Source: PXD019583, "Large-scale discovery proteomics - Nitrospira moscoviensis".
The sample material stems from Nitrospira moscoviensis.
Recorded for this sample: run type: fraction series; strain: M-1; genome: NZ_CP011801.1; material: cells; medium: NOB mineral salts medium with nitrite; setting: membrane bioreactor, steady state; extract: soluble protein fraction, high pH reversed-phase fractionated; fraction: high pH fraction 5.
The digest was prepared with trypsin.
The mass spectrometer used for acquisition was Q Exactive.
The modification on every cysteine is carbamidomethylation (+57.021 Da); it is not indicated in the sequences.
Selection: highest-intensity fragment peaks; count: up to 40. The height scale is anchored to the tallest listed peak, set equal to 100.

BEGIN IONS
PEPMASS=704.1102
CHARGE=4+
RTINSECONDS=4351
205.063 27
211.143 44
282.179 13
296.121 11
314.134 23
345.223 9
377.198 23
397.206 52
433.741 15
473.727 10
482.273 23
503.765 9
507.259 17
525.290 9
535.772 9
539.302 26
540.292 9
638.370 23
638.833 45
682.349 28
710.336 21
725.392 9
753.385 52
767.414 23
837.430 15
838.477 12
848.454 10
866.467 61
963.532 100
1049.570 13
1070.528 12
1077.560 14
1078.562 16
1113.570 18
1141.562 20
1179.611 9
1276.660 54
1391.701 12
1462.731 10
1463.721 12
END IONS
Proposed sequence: RGPIEEALM[Oxidation]GAPIADPTDPVEVGHVAR
Match confidence: very high
Share of listed intensity explained: 89%
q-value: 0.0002
Protein: Putative NiFe hydrogenase large subunit (NITMOv2_1640, A0A088NAA0)
Protein positions: 478-504
Stretches of unproven order: R1-E6, P12-I13, P19-V20, G23-H24, V25-R27
Matched peaks: internal M[Oxidation]G = 205.06 | internal PI = 211.14 | internal API = 282.18 | internal DPT-H2O = 296.12 | internal DPT = 314.13 | y3 = 345.22 | b7^2+ = 377.20 | internal GPIE = 397.21 | b8^2+ = 433.74 | y9^2+ = 482.27 | b9^2+ = 507.26 | b10^2+ = 535.77 | y5 = 539.30 | y6 = 638.37 | y12^2+ = 638.83 | b6 = 682.35 | a7 = 725.39 | b7 = 753.39 | y7 = 767.41 | a8 = 838.48 | b8-H2O = 848.45 | b8 = 866.47 | y9 = 963.53 | b10 = 1070.53 | b11-CH4SO = 1077.56 | y10 = 1078.56 | a11 = 1113.57 | b11 = 1141.56 | y11 = 1179.61 | y12 = 1276.66 | y13 = 1391.70 | y14 = 1462.73